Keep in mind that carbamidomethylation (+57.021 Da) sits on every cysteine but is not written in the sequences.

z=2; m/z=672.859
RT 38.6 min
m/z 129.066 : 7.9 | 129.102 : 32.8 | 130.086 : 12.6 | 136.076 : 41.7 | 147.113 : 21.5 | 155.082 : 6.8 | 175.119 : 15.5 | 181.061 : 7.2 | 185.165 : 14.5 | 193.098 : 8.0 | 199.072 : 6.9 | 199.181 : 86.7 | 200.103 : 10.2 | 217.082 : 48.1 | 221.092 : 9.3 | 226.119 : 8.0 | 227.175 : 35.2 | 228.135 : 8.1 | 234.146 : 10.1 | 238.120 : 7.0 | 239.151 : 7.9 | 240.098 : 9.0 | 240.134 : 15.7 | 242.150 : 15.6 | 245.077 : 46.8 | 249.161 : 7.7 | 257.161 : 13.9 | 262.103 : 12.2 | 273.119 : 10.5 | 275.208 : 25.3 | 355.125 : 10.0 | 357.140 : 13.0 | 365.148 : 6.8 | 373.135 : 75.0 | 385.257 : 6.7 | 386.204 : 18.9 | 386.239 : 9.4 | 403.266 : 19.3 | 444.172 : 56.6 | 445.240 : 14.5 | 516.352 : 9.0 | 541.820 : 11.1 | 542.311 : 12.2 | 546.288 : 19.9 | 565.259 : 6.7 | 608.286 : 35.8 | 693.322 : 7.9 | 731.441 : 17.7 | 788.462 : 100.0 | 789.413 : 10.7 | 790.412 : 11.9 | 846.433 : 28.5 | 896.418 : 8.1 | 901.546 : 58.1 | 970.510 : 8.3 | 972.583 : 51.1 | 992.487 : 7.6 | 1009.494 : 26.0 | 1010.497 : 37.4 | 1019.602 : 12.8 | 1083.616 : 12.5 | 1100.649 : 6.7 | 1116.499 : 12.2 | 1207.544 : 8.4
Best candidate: DEQALGSQLQKK
ID confidence: 99%
Lower-ranked matches: nothing close
Mods: none
Share of listed intensity explained: 54%
Bond coverage: 9 of 11
From protein: Myosin-7 (MYH7, P12883)
Neutral mass: 1343.703 Da
Ions assigned:
m/z 129.066 : 7.9 ? | 129.102 : 32.8 y1-H2O | 130.086 : 12.6 y1-NH3 | 136.076 : 41.7 ? | 147.113 : 21.5 y1 | 155.082 : 6.8 ? | 175.119 : 15.5 ? | 181.061 : 7.2 ? | 185.165 : 14.5 ? | 193.098 : 8.0 ? | 199.072 : 6.9 ? | 199.181 : 86.7 ? | 200.103 : 10.2 int. QA | 217.082 : 48.1 a2 | 221.092 : 9.3 ? | 226.119 : 8.0 ? | 227.175 : 35.2 ? | 228.135 : 8.1 ? | 234.146 : 10.1 ? | 238.120 : 7.0 ? | 239.151 : 7.9 ? | 240.098 : 9.0 ? | 240.134 : 15.7 ? | 242.150 : 15.6 int. QL | 245.077 : 46.8 b2 | 249.161 : 7.7 ? | 257.161 : 13.9 int. QK | 262.103 : 12.2 ? | 273.119 : 10.5 int. GSQ | 275.208 : 25.3 y2 | 355.125 : 10.0 b3-H2O | 357.140 : 13.0 ? | 365.148 : 6.8 ? | 373.135 : 75.0 b3 | 385.257 : 6.7 y3-H2O | 386.204 : 18.9 int. LGSQ | 386.239 : 9.4 y3-NH3 | 403.266 : 19.3 y3 | 444.172 : 56.6 b4 | 445.240 : 14.5 ? | 516.352 : 9.0 y4 | 541.820 : 11.1 y10-H2O^2 | 542.311 : 12.2 y10-NH3^2 | 546.288 : 19.9 ? | 565.259 : 6.7 ? | 608.286 : 35.8 ? | 693.322 : 7.9 ? | 731.441 : 17.7 y6 | 788.462 : 100.0 y7 | 789.413 : 10.7 ? | 790.412 : 11.9 ? | 846.433 : 28.5 ? | 896.418 : 8.1 ? | 901.546 : 58.1 y8 | 970.510 : 8.3 ? | 972.583 : 51.1 y9 | 992.487 : 7.6 ? | 1009.494 : 26.0 ? | 1010.497 : 37.4 ? | 1019.602 : 12.8 ? | 1083.616 : 12.5 y10-NH3 | 1100.649 : 6.7 y10 | 1116.499 : 12.2 ? | 1207.544 : 8.4 ?

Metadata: Organism(s): Homo sapiens. Sample conditions: clinical group: histologically normal; time: fetal; material: heart; extract: basic reversed-phase peptide fractionation; method: basic reversed-phase fractionation, LTQ Orbitrap Elite; fraction: 08. The technique used to fragment the peptides was HCD.